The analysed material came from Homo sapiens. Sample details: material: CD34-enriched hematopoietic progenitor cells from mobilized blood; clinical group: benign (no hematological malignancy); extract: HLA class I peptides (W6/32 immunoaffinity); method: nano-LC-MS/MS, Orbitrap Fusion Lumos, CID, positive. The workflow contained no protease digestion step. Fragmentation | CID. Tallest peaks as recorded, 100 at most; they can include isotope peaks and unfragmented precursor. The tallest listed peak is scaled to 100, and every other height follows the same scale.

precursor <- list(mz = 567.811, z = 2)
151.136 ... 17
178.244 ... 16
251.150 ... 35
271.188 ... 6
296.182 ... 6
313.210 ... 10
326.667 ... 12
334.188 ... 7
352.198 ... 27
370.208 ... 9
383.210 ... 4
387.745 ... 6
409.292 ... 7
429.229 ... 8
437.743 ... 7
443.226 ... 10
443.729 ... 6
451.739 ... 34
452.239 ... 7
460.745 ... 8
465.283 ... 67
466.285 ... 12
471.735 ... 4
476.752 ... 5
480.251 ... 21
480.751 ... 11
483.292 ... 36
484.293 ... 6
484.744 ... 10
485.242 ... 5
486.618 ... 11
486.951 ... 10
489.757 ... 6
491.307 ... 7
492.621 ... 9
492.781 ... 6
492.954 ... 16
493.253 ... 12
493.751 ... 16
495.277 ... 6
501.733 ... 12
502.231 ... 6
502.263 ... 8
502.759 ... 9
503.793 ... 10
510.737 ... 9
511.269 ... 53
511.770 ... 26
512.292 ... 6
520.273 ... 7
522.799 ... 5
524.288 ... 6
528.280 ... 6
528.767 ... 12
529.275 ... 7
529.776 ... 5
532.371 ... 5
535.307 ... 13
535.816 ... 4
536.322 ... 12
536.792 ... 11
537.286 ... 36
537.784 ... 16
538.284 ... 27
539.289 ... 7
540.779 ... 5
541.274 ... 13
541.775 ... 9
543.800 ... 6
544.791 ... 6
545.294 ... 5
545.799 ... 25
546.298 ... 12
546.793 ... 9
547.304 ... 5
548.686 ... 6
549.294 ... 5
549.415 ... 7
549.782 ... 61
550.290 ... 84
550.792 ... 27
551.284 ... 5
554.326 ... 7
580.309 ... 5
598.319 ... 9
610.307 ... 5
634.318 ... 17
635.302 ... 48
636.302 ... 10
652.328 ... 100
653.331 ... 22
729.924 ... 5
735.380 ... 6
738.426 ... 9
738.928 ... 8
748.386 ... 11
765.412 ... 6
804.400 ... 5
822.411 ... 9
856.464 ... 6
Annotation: b2-NH3 (296.18); b2 (313.21); b5++ (326.67); y3-H2O (352.20); y3 (370.21); b6++ (383.21); b7-NH3++ (443.23); b7-NH3++ iso1 (443.73); b7++ (451.74); b7++ iso1 (452.24); y4-H2O (465.28); y4-H2O iso1 (466.29); y4 (483.29); y4 iso1 (484.29); y8++ (489.76); b8-H2O++ (493.25); b8-NH3++ (493.75); b8++ (502.26); b4-NH3 (520.27); y5-H2O (580.31); y5 (598.32); b5-H2O (634.32); b5-NH3 (635.30); b5-NH3 iso1 (636.30); b5 (652.33); b5 iso1 (653.33); y6 (735.38); b6-NH3 (748.39); b6 (765.41); y7-H2O (804.40); y7 (822.41)
Best hit: RRSHDLHTL, probability 99%
Modifications: none; Molecular formula: C47H79N19O14; Calculated mass: 1133.6054 Da; Explained intensity: 38%; Cleavages seen: 8 of 8; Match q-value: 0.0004; Observed mass: 1133.607 Da; Order taken from the database: none